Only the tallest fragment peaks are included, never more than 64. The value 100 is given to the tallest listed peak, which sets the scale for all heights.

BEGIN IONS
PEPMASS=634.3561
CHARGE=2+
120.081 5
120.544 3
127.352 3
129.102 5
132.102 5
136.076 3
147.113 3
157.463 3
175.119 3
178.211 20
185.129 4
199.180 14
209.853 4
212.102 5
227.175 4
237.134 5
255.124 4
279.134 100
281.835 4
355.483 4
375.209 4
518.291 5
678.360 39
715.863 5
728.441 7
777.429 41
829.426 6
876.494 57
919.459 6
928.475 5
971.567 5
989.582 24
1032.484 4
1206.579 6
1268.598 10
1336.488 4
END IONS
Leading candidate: VHLDNVVVIPY - 99%
Modified residues: none; Calculated mass: 1266.6972 Da; Precursor error: +0.3 ppm; Matched intensity: 64%; Neutral mass: 1266.698 Da; Peptide ends: one end was not made by the enzyme; Residues whose order the peaks leave open: V1-H2, L3-V6, P10-Y11
Marked peaks:
m/z 279.134: y2
m/z 237.134: b2
m/z 678.360: b6
m/z 777.429: b7
m/z 876.494: b8
m/z 989.582: b9
m/z 971.567: b9-H2O
m/z 136.076: imm. Y

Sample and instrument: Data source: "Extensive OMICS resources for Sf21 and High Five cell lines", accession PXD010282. Species in the dataset: Spodoptera frugiperda and Trichoplusia ni. The sample: strain: High Five; material: cells; extract: tryptic peptides, high pH reversed-phase prefractionated; method: MaxQuant Andromeda peak list, HCD FTMS. Proteolysis was carried out with trypsin. Processing: isotope clusters collapsed and converted to charge 1; other peaks left as measured.